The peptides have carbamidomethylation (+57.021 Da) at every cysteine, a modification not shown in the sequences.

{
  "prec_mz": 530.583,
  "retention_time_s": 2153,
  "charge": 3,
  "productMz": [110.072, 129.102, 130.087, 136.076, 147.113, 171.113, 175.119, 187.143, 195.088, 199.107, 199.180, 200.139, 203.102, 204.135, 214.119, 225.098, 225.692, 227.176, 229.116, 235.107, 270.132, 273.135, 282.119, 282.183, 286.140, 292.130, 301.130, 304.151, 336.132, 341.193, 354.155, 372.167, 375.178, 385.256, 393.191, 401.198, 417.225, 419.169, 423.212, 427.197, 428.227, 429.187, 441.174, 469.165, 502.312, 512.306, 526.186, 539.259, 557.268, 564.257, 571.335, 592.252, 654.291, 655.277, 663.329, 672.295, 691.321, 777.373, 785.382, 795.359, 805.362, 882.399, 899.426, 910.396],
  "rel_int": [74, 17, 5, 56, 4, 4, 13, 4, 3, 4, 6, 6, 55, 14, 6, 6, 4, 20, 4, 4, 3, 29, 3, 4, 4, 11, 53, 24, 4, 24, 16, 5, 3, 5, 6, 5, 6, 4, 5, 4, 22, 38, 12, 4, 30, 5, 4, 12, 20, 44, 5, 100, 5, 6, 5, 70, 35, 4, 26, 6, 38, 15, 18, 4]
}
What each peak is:
y1 +K	147.113
y2 +G	204.135
y3 +H	341.193
y4 +S	428.227
y5 +E	557.268
y6 +D	672.295
y7 +I	785.382
y7²⁺	393.191
y8 +N	899.426
b2 +HY	301.130
b3 +A	372.167
b4 +G	429.187
b5 +Y	592.252
b6 +V	691.321
b7 +N	805.362
y1-H2O	129.102
y1-NH3	130.087
y5-H2O	539.259
y5-H2O²⁺	270.132
y6-H2O	654.291
y8-NH3	882.399
b3-H2O	354.155
a2	273.135
a5	564.257
a6	663.329
a7	777.373
HG internal	195.088
VN internal	214.119
SH internal	225.098
YA internal	235.107
SHG internal	282.119
YAG internal	292.130
DESH internal	469.165
imm(H)	110.072
imm(Y)	136.076
Best hit: HYAGYVNIDESHGK, 0.80; else HYAGYVNLDESHGK, 0.20

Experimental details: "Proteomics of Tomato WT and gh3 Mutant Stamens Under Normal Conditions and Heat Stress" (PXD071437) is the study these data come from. Organism: Solanum lycopersicum. Conditions of this sample: strain: Micro-Tom; material: stamens from 10 mm floral buds. The digestion used trypsin. Tandem mass spectra were obtained on Q Exactive.